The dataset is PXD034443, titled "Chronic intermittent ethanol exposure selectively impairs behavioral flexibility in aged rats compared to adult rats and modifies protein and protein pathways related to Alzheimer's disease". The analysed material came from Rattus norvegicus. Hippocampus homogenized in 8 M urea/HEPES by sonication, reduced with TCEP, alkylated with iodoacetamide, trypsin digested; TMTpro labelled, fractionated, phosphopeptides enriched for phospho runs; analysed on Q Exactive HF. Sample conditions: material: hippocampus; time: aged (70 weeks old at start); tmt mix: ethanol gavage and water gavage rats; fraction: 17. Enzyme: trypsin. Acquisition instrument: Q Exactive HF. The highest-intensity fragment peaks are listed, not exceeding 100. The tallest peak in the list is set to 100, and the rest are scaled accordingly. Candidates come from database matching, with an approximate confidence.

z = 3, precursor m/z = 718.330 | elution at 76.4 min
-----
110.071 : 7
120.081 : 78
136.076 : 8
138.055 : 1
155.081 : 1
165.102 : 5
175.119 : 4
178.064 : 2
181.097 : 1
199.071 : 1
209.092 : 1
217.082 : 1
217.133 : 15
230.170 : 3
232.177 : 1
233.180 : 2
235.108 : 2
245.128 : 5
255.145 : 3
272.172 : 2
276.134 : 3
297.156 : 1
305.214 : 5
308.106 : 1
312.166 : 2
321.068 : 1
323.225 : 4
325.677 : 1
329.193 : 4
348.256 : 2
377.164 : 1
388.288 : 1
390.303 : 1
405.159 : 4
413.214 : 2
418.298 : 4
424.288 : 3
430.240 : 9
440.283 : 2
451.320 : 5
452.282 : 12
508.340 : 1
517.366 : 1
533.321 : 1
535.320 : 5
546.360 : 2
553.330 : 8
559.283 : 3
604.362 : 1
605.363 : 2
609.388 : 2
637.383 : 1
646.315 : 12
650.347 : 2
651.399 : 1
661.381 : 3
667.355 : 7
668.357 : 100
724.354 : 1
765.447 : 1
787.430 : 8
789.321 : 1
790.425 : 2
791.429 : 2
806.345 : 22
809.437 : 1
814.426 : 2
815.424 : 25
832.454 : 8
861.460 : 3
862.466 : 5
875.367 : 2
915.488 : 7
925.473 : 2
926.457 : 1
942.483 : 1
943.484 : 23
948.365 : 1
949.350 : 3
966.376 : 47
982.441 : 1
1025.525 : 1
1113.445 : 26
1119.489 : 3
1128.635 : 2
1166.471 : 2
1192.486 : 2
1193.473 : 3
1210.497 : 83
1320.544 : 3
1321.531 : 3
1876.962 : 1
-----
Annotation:
imm. F	120.081
internal-GP	155.081
y(3)++	165.102
y(1)	175.119
internal-TD-H2O	199.071
internal-TD	217.082
internal-PF-CO	217.133
internal-PF	245.128
y(2)-NH3	255.145
y(2)	272.172
internal-FQ	276.134
cleaved tag	305.214
internal-FC(+57.02)	308.106
y(3)-NH3	312.166
internal-C(+57.02)C(+57.02)	321.068
y(3)	329.193
internal-PFC(+57.02)	405.159
y(4)-NH3	413.214
a(1)	424.288
y(4)	430.240
b(1)	452.282
b(2)-H2O	535.320
b(2)	553.330
y(5)	559.283
y(6)	646.315
b(3)-H2O	650.347
b(3)	668.357
a(4)	787.430
y(7)-NH3	789.321
y(7)	806.345
b(4)	815.424
a(5)	915.488
b(5)-H2O	925.473
b(5)-NH3	926.457
b(5)	943.484
y(8)-H2O	948.365
y(8)-NH3	949.350
y(8)	966.376
y(9)	1113.445
y(10)-H2O	1192.486
y(10)-NH3	1193.473
y(10)	1210.497
y(11)-H2O	1320.544
y(11)-NH3	1321.531
Sequence: (+304.21)-FTDFQPFC(+57.02)C(+57.02)SETGPR
Confidence: 99%
Modified residues: a TMTpro tag on the N-terminus, carbamidomethylation on C8 and carbamidomethylation on C9; Monoisotopic mass: 2151.9679 Da; Source protein: Protein phosphatase 6, regulatory subunit 2 (Ppp6r2, A0A0G2JV49); Location: 755-769; Taxon: Rattus norvegicus